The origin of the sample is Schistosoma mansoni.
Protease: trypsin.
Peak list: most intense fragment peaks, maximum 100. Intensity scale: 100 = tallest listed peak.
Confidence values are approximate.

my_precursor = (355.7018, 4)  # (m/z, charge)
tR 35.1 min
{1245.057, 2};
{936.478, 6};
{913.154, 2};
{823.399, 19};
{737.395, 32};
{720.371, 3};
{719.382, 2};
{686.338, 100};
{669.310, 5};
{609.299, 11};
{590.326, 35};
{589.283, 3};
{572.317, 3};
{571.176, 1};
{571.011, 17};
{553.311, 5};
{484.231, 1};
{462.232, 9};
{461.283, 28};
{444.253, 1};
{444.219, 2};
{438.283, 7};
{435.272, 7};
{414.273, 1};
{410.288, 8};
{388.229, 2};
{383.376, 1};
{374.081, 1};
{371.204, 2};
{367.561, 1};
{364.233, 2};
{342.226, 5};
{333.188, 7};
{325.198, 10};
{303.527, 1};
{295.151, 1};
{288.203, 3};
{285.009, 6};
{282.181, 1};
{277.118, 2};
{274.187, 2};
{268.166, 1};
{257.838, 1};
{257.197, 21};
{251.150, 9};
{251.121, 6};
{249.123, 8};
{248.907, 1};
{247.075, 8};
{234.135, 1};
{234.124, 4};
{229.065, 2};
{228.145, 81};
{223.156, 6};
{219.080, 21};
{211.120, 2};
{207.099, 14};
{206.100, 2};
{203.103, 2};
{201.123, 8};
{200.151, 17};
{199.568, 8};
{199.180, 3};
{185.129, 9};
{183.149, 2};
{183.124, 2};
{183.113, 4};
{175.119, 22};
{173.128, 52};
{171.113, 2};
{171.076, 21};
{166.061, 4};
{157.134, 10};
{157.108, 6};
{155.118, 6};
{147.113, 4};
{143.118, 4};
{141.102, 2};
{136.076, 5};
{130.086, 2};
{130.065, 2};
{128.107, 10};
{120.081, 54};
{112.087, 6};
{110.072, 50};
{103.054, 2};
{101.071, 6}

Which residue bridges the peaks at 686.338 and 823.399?
For a gap of 137.061, the match is histidine (H), with residue mass 137.059.

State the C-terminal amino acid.
Arginine, symbol R.

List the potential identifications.
#1 VTVAILHPNYHR	0.99

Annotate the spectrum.
- 110.072: imm. H
- 112.087: imm. R-NH3
- 136.076: imm. Y
- 157.108: y1-H2O
- 173.128: a2
- 175.119: y1
- 183.113: b2-H2O
- 201.123: b2
- 282.181: b3-H2O
- 364.233: int ILH
- 435.272: int AILH
- 589.283: y4
- 669.310: y5-NH3
- 686.338: y5
- 823.399: y6
- 936.478: y7
Likely also present: RAPIDMFEGTRK/4 at m/z 355.94, with y1 147.113, b2 228.145, b3 325.198, b4 438.283, y4 461.283, b5 553.311, y5 590.326, y6 737.395